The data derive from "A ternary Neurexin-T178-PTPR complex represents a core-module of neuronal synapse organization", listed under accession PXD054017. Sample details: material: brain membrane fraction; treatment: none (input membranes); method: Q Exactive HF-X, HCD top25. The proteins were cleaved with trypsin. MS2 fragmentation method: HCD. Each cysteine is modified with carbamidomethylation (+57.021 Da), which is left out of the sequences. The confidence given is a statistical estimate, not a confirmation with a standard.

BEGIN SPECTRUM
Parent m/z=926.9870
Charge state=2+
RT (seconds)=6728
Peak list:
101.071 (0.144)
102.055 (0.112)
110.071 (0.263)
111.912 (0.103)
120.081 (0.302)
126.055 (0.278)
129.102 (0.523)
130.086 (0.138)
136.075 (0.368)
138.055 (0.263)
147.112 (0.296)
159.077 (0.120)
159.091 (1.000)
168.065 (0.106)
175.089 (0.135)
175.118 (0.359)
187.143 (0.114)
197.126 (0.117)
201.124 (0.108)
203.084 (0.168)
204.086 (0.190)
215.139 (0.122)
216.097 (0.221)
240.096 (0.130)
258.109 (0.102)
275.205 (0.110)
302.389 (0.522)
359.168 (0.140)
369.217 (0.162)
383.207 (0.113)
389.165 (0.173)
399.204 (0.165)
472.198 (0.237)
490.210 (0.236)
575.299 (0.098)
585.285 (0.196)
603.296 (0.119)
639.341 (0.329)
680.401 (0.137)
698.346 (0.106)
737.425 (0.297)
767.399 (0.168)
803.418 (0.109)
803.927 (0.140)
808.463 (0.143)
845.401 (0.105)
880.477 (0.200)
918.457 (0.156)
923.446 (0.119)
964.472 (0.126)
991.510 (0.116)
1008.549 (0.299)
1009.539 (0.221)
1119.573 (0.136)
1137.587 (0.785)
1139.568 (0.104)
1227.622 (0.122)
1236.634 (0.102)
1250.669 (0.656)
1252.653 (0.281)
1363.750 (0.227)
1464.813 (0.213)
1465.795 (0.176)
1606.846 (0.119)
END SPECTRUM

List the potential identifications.
#1 MAWTLIEQLQGGSYKK, 0.99

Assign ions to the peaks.
101.071: Imm-Q | 102.055: Imm-E | 129.102: y1-H2O | 130.086: y1-NH3 | 136.075: Imm-Y | 147.112: y1 | 159.091: Imm-W | 175.089: a2 | 187.143: internal TL-CO | 197.126: internal TL-H2O | 203.084: b2 | 215.139: internal TL | 240.096: internal EQ-H2O | 258.109: internal EQ | 275.205: y2 | 359.168: internal AWT | 389.165: b3 | 472.198: b4-H2O | 490.210: b4 | 575.299: a5 | 585.285: b5-H2O | 603.296: b5 | 639.341: y6 | 767.399: y7 | 845.401: b7 | 880.477: y8 | 918.457: parent-NH3(2+) | 991.510: y9-NH3 | 1008.549: y9 | 1009.539: y9 iso1 | 1119.573: y10-H2O | 1137.587: y10 | 1250.669: y11 | 1363.750: y12 | 1464.813: y13 | 1465.795: y13 iso1